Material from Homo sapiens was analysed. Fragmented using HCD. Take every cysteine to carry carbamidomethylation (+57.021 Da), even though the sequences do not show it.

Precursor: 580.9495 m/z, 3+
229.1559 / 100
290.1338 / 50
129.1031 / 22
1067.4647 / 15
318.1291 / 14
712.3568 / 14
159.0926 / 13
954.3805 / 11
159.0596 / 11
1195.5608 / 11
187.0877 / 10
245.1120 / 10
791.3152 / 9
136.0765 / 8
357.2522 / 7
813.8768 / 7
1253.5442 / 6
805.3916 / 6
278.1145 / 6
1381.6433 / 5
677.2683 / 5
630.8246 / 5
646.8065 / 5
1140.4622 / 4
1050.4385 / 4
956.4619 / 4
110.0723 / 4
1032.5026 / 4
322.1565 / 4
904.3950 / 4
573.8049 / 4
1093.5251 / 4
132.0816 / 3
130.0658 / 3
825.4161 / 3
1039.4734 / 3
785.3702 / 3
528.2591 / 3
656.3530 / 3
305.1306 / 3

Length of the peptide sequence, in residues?
It contains 13 residues.

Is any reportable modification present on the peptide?
Nope.

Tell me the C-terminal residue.
The residue is leucine or isoleucine (L/I).

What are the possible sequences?
MWYNFDHNYLKPL
Assignment confidence: very strong

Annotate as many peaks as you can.
110.0723  immonium H
136.0765  immonium Y
159.0926  immonium W
229.1559  y2
278.1145  int(YN)
290.1338  a2
318.1291  b2
357.2522  y3
528.2591  int(HNYL)
573.8049  y9++
630.8246  y10++
712.3568  y11++
805.3916  y12++

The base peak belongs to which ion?
You are looking at y2 at m/z 229.1559, which corresponds to the last 2 residues (PL), charge 1+.

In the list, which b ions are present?
b2.

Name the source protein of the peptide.
Sodium/hydrogen exchanger 6 (SLC9A6, Q92581), residues 569 to 581.

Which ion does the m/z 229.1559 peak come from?
The signal at m/z 229.1559 corresponds to y2, namely the last 2 residues (PL), charge 1+.